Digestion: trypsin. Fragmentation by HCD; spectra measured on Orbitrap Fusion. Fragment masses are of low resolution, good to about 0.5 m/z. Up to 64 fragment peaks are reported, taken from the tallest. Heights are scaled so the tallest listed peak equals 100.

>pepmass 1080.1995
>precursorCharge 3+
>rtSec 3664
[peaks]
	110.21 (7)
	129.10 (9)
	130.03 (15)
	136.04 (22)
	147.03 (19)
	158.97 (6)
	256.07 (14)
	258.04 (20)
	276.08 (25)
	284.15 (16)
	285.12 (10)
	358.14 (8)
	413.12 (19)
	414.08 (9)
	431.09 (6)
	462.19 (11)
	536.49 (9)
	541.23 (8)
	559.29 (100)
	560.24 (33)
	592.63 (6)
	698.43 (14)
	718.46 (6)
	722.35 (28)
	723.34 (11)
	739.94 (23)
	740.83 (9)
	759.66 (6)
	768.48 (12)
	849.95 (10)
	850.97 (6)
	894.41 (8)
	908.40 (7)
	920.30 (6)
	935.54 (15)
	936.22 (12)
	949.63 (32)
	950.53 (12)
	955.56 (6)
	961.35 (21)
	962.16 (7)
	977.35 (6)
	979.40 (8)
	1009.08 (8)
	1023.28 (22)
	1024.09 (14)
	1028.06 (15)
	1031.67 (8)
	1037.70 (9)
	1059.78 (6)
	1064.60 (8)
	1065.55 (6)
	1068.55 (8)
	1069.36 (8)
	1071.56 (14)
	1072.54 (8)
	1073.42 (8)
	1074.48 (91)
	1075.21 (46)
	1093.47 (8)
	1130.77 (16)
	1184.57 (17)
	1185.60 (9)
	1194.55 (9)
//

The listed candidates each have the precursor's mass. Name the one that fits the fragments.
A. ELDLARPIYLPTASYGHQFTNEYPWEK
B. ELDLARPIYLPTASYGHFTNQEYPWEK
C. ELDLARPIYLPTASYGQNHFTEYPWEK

Answer: B
Count of matched b and y ions: 20 for A, 24 for B and 19 for C.

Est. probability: 99%
Identified fragments:
ion	m/z
immonium H	110.21
y1-H2O	129.10
y1-NH3	130.03
immonium Y	136.04
y1	147.03
immonium W	158.97
y2-H2O	258.04
y2	276.08
b3	358.14
y3	462.19
b9(2+)	536.49
y4-H2O	541.23
y4	559.29
y4+i	560.24
b6	698.43
b13-H2O(2+)	718.46
y5	722.35
y5+i	723.34
y11(2+)	739.94
y12(2+)	768.48
y13(2+)	849.95
b8	908.40
b17(2+)	949.63
y24(3+) or y7-H2O	961.35
b18(2+)	1023.28
y17(2+)	1028.06
b19-H2O(2+)	1064.60
b9	1071.56
b9+i	1072.54
p-H2O(3+)	1074.48
y8	1093.47
b20(2+)	1130.77
b10	1184.57
b10+i	1185.60
y9	1194.55